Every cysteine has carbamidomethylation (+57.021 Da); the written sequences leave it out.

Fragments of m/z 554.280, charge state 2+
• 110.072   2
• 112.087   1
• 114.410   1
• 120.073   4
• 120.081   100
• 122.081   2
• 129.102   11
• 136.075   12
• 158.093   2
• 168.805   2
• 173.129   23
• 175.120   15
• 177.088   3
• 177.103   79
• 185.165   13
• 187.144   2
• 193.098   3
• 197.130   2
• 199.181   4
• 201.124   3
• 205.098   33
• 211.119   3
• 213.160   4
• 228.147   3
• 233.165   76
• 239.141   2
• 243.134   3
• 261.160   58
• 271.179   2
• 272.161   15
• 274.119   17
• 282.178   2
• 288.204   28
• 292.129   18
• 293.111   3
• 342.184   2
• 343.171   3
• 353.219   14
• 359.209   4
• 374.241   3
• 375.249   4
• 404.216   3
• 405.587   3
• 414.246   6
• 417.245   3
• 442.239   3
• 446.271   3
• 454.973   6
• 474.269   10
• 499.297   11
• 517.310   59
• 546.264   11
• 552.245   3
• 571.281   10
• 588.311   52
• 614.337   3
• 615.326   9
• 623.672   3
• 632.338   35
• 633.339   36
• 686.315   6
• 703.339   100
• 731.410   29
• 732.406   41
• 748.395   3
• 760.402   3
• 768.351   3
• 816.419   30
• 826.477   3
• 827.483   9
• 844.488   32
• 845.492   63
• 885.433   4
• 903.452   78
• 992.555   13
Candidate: GFSLDNGELR - 0.90
PTMs: none
Formula: C47H74N14O17
Calculated monoisotopic mass: 1106.5356 Da
Protein: NSFL1 cofactor p47 (NSFL1C, Q9UNZ2)
Protein's organism: Homo sapiens
Order not fixed by the main ion series: G1-F2
Identified fragments:
175.120,y1
288.204,y2
417.245,y3
474.269,y4
588.311,y5
703.339,y6
816.419,y7
903.452,y8
205.098,b2
292.129,b3
158.093,y1-NH3
271.179,y2-NH3
571.281,y5-NH3
686.315,y6-NH3
343.171,y6-H2O^2
885.433,y8-H2O
274.119,b3-H2O
177.103,a2
173.129,SL-CO internal
201.124,SL internal
243.134,EL internal
112.087,imm R-NH3
120.081,imm F

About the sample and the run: The sample was sourced from Homo sapiens. Frag. method: HCD.